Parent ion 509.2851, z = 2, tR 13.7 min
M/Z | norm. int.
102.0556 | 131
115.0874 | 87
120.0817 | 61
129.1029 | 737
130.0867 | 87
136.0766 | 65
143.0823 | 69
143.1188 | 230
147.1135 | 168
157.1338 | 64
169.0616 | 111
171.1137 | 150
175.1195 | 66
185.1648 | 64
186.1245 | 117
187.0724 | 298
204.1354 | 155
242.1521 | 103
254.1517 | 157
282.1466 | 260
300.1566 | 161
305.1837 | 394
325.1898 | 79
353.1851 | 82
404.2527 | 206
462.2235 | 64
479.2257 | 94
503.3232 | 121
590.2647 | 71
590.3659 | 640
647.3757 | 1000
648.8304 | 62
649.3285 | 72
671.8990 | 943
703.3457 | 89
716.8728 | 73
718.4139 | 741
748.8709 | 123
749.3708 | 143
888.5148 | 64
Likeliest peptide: EGLAGSVVTGK
Assignment confidence: 0.99
Modified residues: none; Share of listed intensity explained: 63%; Source protein: 3-isopropylmalate dehydratase (DEACI_0558, A0A8S0XX40); Position in protein: 680-690; Neutral mass: 1016.556 Da
Peak identities:
  102.0556 a1
  129.1029 y1-H2O
  130.0867 y1-NH3
  143.1188 internal-GL-CO
  147.1135 y1
  169.0616 b2-H2O
  171.1137 internal-GL
  186.1245 y2-H2O
  187.0724 b2
  204.1354 y2
  242.1521 internal-GLA
  282.1466 b3-H2O
  300.1566 b3
  305.1837 y3
  353.1851 b4-H2O
  404.2527 y4
  503.3232 y5
  647.3757 y7
  718.4139 y8
  888.5148 y10

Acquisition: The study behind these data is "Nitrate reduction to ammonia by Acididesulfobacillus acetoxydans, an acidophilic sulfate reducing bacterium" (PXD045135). Source species: Acididesulfobacillus acetoxydans. Experimental condition: strain: DSM 29876; material: cells; medium: anoxic basal medium with glycerol and yeast extract; time: mid-exponential phase; treatment: sulfate as electron acceptor (20 mM sulfate). Proteins were proteolysed with trypsin. The measurements used Orbitrap Exploris 480 as the mass spectrometer and HCD for fragmentation.